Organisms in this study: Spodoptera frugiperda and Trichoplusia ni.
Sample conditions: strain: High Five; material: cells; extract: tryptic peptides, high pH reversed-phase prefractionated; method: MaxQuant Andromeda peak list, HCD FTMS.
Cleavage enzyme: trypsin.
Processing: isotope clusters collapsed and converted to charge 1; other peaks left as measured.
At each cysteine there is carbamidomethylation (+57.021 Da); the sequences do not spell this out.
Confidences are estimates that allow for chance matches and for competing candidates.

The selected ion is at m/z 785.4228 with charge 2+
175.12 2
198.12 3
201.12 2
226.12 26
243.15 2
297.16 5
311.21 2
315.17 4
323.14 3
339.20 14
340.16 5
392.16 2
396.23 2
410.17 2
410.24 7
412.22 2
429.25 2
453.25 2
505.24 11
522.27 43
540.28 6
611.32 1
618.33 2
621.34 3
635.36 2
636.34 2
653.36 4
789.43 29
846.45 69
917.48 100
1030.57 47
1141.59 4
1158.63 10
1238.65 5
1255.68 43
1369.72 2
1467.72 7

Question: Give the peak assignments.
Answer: y(1) (175.12) | internal PQ-CO (198.12) | b(2) (201.12) | internal PQ (226.12) | b(3)-H2O (297.16) | b(3) (315.17) | internal PQI (339.20) | internal NPQ (340.16) | internal PQIA (410.24) | b(4) (412.22) | internal NPQI (453.25) | y(4)-NH3 (505.24) | y(4) (522.27) | b(5) (540.28) | y(5) (621.34) | b(6)-H2O (635.36) | b(6)-NH3 (636.34) | b(6) (653.36) | y(7) (789.43) | y(8) (846.45) | y(9) (917.48) | y(10) (1030.57) | y(11)-NH3 (1141.59) | y(11) (1158.63) | y(12)-NH3 (1238.65) | y(12) (1255.68) | y(13) (1369.72)

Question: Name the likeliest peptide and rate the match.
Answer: LSNPQIAGPAVPYSR
Conf.: secure, 99%
Other possibilities: none in contention

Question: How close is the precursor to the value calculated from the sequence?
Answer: Error 0.0 ppm vs. calculated m/z 785.4228.

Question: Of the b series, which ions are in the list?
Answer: b2, b3, b4, b5 and b6.

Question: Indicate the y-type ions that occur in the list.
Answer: y1, y4, y5, y7, y8, y9, y10, y11, y12 and y13.